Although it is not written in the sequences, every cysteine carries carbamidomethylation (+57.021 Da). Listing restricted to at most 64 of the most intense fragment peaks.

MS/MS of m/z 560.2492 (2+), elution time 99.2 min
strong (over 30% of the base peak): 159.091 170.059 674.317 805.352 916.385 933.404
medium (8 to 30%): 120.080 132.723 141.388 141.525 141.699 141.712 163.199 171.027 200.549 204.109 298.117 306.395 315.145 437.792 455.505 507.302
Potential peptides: {"WQMNPYDR[Label:13C(6)15N(4)]": "75%"}
Observed mass: 1118.484 Da
Peak identities:
805.352  y(6)
159.091  immonium W
674.317  y(5)
916.385  y(7)-NH3
933.404  y(7)
298.117  b(2)-NH3
315.145  b(2)

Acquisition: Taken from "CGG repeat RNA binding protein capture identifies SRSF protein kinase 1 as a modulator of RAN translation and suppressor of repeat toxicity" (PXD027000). Taxonomy: Homo sapiens. The study captures proteins bound to CGG repeat RNA inside cells to find regulators of repeat-associated non-AUG (RAN) translation in FXTAS. HEK293T cells were SILAC-labelled, with light cells expressing a PP7-tagged AUG-nLuc control RNA, medium cells a CGG100 repeat RNA and heavy cells a GGGGCC70 repeat RNA. Tagged RNAs were pulled down via FLAG-tagged PP7 coat protein under basal conditions or after thapsigargin-induced stress, in two independent experiments. Recorded for this sample: strain: HEK293T; material: cells; extract: FLAG pull-down of PP7-tagged RNA. The protein sample was treated with trypsin for digestion. Acquisition details: instrument Orbitrap Fusion, fragmentation HCD.